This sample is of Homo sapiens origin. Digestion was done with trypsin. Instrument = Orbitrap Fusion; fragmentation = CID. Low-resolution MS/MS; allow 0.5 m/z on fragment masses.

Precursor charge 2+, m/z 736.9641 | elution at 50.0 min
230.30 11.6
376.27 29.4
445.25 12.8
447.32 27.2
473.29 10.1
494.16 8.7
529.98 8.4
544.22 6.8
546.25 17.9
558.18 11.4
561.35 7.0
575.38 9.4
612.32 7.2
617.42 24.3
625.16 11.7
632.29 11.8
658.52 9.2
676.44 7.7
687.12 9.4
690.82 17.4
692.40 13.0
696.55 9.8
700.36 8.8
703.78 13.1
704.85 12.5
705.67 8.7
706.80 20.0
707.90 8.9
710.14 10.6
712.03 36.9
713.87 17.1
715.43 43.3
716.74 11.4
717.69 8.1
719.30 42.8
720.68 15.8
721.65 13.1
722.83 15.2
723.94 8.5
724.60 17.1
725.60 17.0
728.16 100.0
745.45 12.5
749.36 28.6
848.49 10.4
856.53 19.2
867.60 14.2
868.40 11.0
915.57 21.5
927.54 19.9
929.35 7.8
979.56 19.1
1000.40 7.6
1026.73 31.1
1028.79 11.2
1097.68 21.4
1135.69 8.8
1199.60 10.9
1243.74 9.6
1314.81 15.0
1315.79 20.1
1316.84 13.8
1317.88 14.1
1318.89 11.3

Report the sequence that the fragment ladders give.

From precursor m/z 736.9641 and charge 2+, the neutral mass comes to 1471.914 Da.

Start at 19.018 (water plus a proton) and follow the y series from the C-terminus:
y1 376.27: +357.25 = K(+229.16)
y2 447.32: +71.05 = A
y3 546.25: +98.93 = V
y4 617.42: +71.17 = A
y5 745.45: +128.03 = Q
y ion 915.57: +170.12 = a mass that would fit A + V, or G + L/I
y ion 1028.79: +113.22 = L/I
Interval from the last y ion to the full peptide (MH+): 444.13 = a mass that would fit N + T, or Q + S, after taking off the terminal +229.16

b ions read from the N-terminal end; the starting point is a proton (1.007):
b2 445.25: +444.24 = a mass that would fit N + T, or Q + S, after taking off the terminal +229.16
b ion 856.53: +411.28 = a gap, left open
b ion 927.54: +71.01 = A
b ion 1026.73: +99.19 = V
b ion 1097.68: +70.95 = A
From the final b ion to the full peptide (MH+, water subtracted): 357.23 = K(+229.16)

From these steps alone: [gap 444.24]L[gap 170.12]QAVAK(+229.16). L is written for L/I.

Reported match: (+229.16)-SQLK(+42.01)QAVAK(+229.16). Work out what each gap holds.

(+229.16)-SQ weighs 444.254, for the gap of 444.24.
K(+42.01) weighs 170.106, for the gap of 170.12.
Its calculated mass is 1471.913 Da, and the precursor gives 1471.914.

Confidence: 0.99
Peak annotations: {"prec-H2O 2+": 728.16, "b7": 1026.73, "y1": 376.27, "y2": 447.32, "y4": 617.42, "y6": 915.57, "b8": 1097.68, "b6": 927.54, "b5": 856.53, "y3": 546.25, "b2": 445.25, "y5": 745.45, "y7": 1028.79}